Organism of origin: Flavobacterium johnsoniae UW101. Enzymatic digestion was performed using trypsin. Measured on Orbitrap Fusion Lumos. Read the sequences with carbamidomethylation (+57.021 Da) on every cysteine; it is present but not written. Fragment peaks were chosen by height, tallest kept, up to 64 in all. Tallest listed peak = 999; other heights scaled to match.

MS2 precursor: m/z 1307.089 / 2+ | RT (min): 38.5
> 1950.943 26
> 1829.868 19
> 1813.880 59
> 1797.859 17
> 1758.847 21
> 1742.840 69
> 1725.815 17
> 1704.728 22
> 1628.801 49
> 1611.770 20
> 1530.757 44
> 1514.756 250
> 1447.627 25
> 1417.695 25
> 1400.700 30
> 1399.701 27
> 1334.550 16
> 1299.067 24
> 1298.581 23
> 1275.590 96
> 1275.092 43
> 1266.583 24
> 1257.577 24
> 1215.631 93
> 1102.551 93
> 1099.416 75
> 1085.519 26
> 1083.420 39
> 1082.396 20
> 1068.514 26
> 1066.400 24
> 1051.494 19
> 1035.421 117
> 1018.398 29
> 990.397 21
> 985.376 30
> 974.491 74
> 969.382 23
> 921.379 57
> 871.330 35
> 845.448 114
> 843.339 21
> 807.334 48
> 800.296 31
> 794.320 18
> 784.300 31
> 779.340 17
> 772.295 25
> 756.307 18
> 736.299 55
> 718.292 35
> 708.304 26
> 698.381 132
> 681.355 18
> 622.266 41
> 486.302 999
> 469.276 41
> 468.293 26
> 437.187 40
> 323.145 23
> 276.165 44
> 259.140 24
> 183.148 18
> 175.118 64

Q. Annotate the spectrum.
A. 175.118 [y1+] | 276.165 [y2+] | 486.302 [y4+] | 698.381 [y6+] | 845.448 [y7+] | 974.491 [y8+] | 1102.551 [y9+] | 1215.631 [y10+] | 1417.695 [y11+] | 1514.756 [y12+] | 1628.801 [y13+] | 1742.840 [y14+] | 1813.880 [y15+] | 1950.943 [y16+] | 1068.514 [y18++] | 800.296 [b8+] | 871.330 [b9+] | 985.376 [b10+] | 1099.416 [b11+] | 259.140 [y2-NH3+] | 468.293 [y4-H2O+] | 469.276 [y4-NH3+] | 681.355 [y6-NH3+] | 1085.519 [y9-NH3+] | 1399.701 [y11-H2O+] | 1611.770 [y13-NH3+] | 1725.815 [y14-NH3+] | 736.299 [b8-CH4SO+] | 807.334 [b9-CH4SO+] | 921.379 [b10-CH4SO+] | 1035.421 [b11-CH4SO+] | 1082.396 [b11-NH3+] | 1334.550 [b13-CH4SO+] | 1447.627 [b14-CH4SO+] | 1704.728 [b16-CH4SO+] | 843.339 [a9+] | 1275.092 [parent-CH4SO++] | 1298.581 [parent-NH3++] | 323.145 [int GQH] | 437.187 [int HANN] | 1275.590 [parent-CH4SO++ iso1] | 1400.700 [y11-H2O+ iso1]

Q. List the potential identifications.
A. TGM[+15.9949]GDGQHANNPW[+15.9949]LQEFPDPITR (0.90)

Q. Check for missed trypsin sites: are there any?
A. Zero.

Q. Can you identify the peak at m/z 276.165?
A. The ion y2+ gives the peak at m/z 276.165; it corresponds to the last 2 residues (TR), charge 1+.